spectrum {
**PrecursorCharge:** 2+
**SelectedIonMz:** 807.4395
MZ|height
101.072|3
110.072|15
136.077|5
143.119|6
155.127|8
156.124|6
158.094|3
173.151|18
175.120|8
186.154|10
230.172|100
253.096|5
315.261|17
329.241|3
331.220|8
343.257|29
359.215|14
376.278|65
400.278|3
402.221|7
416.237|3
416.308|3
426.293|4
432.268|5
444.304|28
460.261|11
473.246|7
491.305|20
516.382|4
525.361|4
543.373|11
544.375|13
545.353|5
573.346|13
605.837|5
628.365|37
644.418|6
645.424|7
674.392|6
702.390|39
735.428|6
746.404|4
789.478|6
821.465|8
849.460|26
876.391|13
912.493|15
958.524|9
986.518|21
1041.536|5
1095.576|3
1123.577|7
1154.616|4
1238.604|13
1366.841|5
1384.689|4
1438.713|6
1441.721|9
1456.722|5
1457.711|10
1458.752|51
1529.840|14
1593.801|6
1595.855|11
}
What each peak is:
* 376.278 = y1 +K[+229.1629]
* 491.305 = y2 +D
* 628.365 = y3 +H
* 912.493 = y5 +FH
* 1041.536 = y6 +E
* 1154.616 = y7 +L
* 359.215 = b1 +[+229.1629]-E
* 460.261 = b2 +T
* 573.346 = b3 +L
* 702.390 = b4 +E
* 849.460 = b5 +F
* 986.518 = b6 +H
* 1123.577 = b7 +H
* 1238.604 = b8 +D
* 331.220 = a1
* 432.268 = a2
* 545.353 = a3
* 674.392 = a4
* 821.465 = a5
* 958.524 = a6
* 1095.576 = a7
* 110.072 = Imm-H
* 230.172 = intact tag
First choice: [+229.1629]-ETLEFHHDK[+229.1629] [0.99]
Mods: a TMT 6/10/11-plex tag on the N-terminus and a TMT 6/10/11-plex tag on K9
Calculated mass: 1612.8615 Da
Error: +1.8 ppm
Intensity explained: 54%
Bond coverage: 8 of 8
Protein: Superoxide dismutase (sodA, Q0KE13)
Residues: 22-30
Organism: Cupriavidus necator
Measured neutral mass: 1612.864 Da
Stretches of unproven order: none

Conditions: Sample origin: Cupriavidus necator H16. Sample details: strain: H16; material: cells. Protease for the digest: trypsin. Instrument used: Q Exactive. Fragment peaks have been charge-reduced to 1+ wherever their charge could be determined.